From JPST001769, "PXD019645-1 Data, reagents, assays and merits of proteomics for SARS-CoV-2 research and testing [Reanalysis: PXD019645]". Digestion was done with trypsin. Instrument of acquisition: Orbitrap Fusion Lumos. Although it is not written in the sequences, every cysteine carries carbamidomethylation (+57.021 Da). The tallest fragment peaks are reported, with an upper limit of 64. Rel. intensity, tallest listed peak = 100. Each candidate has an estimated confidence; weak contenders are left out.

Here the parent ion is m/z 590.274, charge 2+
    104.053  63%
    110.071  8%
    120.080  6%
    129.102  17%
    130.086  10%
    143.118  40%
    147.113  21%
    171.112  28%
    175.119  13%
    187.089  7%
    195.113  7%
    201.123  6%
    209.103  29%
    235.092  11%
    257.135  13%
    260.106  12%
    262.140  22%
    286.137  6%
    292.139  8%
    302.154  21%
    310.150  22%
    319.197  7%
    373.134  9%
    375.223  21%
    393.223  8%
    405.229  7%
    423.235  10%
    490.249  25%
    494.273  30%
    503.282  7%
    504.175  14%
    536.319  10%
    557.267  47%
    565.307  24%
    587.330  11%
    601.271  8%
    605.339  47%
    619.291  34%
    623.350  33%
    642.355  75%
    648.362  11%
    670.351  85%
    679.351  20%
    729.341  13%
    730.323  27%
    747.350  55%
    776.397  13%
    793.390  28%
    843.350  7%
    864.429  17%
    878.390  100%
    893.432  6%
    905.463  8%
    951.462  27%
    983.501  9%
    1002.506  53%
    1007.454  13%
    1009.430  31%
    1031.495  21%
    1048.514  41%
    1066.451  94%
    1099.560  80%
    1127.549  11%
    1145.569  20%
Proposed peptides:
- LGMMQEDIDK (confidence 99%)
Modifications: none
Formula: C48H82N12O18S2
Calculated monoisotopic mass: 1178.5311 Da
Precursor neutral mass: 1178.533 Da
Order taken from the database: none
Assigned peaks: y1 at 147.113, y2 at 262.140, y3 at 375.223, y4 at 490.249, y5 at 619.291, y5²⁺ at 310.150, y6 at 747.350, y7 at 878.390, y8 at 1009.430, y9 at 1066.451, b2 at 171.112, b3 at 302.154, y1-H2O at 129.102, y1-NH3 at 130.086, y6-H2O at 729.341, y6-NH3 at 730.323, a2 at 143.118, int. MQ at 260.106, int. QED at 373.134, int. MQED at 504.175, imm. M at 104.053